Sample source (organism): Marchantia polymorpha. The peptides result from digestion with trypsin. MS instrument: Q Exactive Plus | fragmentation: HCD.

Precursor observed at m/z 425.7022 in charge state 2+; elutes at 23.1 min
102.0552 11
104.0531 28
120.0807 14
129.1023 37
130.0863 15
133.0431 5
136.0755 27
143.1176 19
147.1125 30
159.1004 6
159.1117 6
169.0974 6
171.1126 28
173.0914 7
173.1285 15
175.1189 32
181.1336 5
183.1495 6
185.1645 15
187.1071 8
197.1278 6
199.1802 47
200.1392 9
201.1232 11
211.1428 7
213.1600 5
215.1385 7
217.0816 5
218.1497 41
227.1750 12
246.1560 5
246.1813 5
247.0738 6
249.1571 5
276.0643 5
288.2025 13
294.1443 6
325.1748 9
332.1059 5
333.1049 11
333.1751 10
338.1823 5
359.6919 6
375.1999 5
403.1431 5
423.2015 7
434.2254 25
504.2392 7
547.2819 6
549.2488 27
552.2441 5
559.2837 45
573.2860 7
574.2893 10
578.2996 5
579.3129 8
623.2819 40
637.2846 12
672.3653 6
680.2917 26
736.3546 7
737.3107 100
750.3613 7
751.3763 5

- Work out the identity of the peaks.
  Imm-M at 104.0531, y1-H2O at 129.1023, y1-NH3 at 130.0863, a2 at 143.1176, y1 at 147.1125, b2 at 171.1126, y2-H2O at 200.1392, y2-NH3 at 201.1232, y2 at 218.1497, internal DTD at 332.1059, y3 at 333.1751, internal DTDA at 403.1431, y4 at 434.2254, y5 at 549.2488, y6 at 680.2917, y7 at 737.3107

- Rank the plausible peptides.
  LGMDTDAK - 99%

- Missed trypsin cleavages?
  No site was missed.

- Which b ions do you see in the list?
  b2.

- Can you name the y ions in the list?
  y1, y2, y3, y4, y5, y6 and y7.

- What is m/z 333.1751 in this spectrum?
  The ion at m/z 333.1751 is y3, corresponding to the last 3 residues (DAK), charge 1+.